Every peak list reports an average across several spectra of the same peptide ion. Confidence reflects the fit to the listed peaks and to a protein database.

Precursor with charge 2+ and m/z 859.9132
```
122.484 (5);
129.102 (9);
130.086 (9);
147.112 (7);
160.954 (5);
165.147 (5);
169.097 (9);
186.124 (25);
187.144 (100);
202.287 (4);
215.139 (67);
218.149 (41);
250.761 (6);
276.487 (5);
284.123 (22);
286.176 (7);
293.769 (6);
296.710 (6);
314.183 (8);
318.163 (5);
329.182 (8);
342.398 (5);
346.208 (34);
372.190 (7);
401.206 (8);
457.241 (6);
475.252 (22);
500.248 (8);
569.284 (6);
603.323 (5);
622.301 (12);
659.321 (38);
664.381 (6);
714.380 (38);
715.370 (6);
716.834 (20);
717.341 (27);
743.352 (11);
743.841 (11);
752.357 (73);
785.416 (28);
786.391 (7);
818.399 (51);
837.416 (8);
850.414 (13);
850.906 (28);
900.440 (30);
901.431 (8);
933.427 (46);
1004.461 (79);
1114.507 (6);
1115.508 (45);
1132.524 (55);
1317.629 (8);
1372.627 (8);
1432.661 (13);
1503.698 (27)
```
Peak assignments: 147.11 -> y1 +K, 218.15 -> y2 +A, 346.21 -> y3 +Q, 475.25 -> y4 +E, 603.32 -> y5 +Q, 717.34 -> y6 +N, 818.40 -> y7 +T, 933.43 -> y8 +D, 1004.46 -> y9 +A, 1132.52 -> y10 +Q, 215.14 -> b2 +TI, 286.18 -> b3 +A, 401.21 -> b4 +D, 715.37 -> b6 +K[+58.0055]Q, 786.39 -> b7 +A, 901.43 -> b8 +D, 129.10 -> y1-H2O, 130.09 -> y1-NH3, 329.18 -> y3-NH3, 457.24 -> y4-H2O, 1114.51 -> y10-H2O, 1115.51 -> y10-NH3, 743.84 -> y13-H2O++, 569.28 -> b5-H2O, 187.14 -> a2, 850.91 -> p-H2O++
Interpretation: TIADK[+58.0055]QADTNQEQAK
Reliability: very high, 99%
Competing matches: none in contention
Modified residues: carboxymethylation on K5 | Calculated monoisotopic mass: 1717.8119 Da | Intensity explained: 60% | Backbone bonds with an ion: 13 of 14 | Species: Escherichia coli | Residues whose order the peaks leave open: T1-I2

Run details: This one is from Escherichia coli. Fragmentation was done with HCD.